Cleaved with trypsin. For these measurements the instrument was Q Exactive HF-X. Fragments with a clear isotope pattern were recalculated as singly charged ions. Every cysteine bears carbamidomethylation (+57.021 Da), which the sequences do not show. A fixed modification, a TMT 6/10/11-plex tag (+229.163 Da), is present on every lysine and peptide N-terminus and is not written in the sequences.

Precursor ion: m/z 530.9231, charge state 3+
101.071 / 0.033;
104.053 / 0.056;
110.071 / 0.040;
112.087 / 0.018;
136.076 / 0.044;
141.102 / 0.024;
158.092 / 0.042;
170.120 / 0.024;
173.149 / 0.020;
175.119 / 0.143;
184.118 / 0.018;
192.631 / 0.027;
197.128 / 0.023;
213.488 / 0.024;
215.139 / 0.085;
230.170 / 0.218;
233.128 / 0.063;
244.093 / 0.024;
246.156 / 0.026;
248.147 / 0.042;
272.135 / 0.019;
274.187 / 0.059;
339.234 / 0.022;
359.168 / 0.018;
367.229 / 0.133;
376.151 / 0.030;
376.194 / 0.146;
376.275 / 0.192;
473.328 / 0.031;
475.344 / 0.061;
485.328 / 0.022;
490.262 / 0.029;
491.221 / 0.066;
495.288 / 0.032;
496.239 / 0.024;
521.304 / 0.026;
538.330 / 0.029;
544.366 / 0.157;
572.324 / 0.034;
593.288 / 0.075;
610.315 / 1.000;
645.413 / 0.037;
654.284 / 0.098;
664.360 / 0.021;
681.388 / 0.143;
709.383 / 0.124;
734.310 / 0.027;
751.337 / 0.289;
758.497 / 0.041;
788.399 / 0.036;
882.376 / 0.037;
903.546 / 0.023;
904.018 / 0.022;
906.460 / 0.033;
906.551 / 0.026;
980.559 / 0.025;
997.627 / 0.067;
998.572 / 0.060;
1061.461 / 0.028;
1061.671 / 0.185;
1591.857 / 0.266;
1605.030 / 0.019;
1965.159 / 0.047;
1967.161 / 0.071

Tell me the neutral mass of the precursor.
1589.747 Da. Working: subtract the proton mass 1.00728 from the m/z, then multiply by 3.

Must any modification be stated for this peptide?
None to report.

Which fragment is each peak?
y1 +R 175.119, y3 +SN 376.194, y4 +D 491.221, y5 +Y 654.284, y6 +P 751.337, y7 +M 882.376, b1 +H 367.229, b1^2+ 184.118, b2 +Q 495.288, b2^2+ 248.147, b3 +D 610.315, b4 +V 709.383, y1-NH3 158.092, y2-NH3 272.135, y3-NH3 359.168, y6-NH3 734.310, b3-NH3 593.288, a1 339.234, a4 681.388, int. QD 244.093, int. PYD 376.151, imm Q 101.071, imm M 104.053, imm H 110.071, imm R-NH3 112.087, imm Y 136.076, whole tag 230.170

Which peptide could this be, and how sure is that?
1. HQDVMPYDSNR (confident, 99%)

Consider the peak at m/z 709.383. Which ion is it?
That peak, m/z 709.383, is b4: the first 4 residues (HQDV), charge 1+.

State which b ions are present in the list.
b1, b2, b3 and b4.

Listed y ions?
y1, y3, y4, y5, y6 and y7.